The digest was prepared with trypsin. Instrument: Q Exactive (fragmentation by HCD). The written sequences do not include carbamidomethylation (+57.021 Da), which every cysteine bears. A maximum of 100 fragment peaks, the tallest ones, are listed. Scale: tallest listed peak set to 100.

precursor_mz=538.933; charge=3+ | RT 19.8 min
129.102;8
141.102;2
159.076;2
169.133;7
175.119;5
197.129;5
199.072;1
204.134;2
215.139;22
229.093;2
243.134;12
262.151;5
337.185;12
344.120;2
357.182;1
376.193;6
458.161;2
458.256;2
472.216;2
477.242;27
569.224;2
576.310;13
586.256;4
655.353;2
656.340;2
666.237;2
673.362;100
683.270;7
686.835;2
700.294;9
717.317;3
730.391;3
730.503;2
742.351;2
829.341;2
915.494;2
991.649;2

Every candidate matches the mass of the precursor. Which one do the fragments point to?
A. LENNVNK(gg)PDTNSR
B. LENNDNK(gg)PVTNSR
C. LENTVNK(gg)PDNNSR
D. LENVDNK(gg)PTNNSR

B
b and y ions that find a matching peak: 7 for A, 13 for B, 6 for C and 6 for D.

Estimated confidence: 0.99
Peak labels:
175.119 → y1
262.151 → y2
376.193 → y3
477.242 → y4
576.310 → y5
673.362 → y6
337.185 → y6 2+
915.494 → y7
458.256 → y7 2+
686.835 → y11 2+
243.134 → b2
357.182 → b3
700.294 → b6
655.353 → y6-H2O
656.340 → y6-NH3
742.351 → y12-H2O 2+
569.224 → b5-NH3
683.270 → b6-NH3
215.139 → a2
169.133 → PV-CO internal
197.129 → PV internal
229.093 → NN internal
344.120 → NND internal
458.161 → NNDN internal
472.216 → DNK(gg) internal
586.256 → NDNK(gg) internal